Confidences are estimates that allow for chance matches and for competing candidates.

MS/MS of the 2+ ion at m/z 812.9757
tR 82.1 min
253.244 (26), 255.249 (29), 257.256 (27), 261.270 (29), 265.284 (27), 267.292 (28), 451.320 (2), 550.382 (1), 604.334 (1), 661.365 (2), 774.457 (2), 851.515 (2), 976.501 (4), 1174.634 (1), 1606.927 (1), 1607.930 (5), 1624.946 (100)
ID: (tmtpro)-GQNGISDVVK(tmtpro) - fairly confident
Modifications: a TMTpro tag on the N-terminus and a TMTpro tag on K10 | Molecular formula: C58[13C]14H123N15[15N]4O22 | Calculated monoisotopic mass: 1623.9441 Da | Precursor error: -4.5 ppm | Observed mass: 1623.937 Da | Cleavage: one end was not made by the enzyme | Stretches of unproven order: G1-N3, S6-D7
Peak assignments:
1624.946	prec
976.501	b7
851.515	y5
774.457	b5
451.320	y1
661.365	b4
550.382	y2
1174.634	b9
604.334	b3

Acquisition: Sample source (organism): Cricetulus griseus. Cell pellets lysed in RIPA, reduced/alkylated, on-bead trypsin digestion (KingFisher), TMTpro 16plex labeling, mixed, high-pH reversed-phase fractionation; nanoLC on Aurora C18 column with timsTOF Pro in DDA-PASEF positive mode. Sample conditions: run type: fraction series; strain: CHO-K1 GS; material: cells; extract: tryptic peptides, high pH reversed-phase fraction; fraction: fraction 2. Enzymatic digestion was performed using trypsin. The instrument used was timsTOF Pro.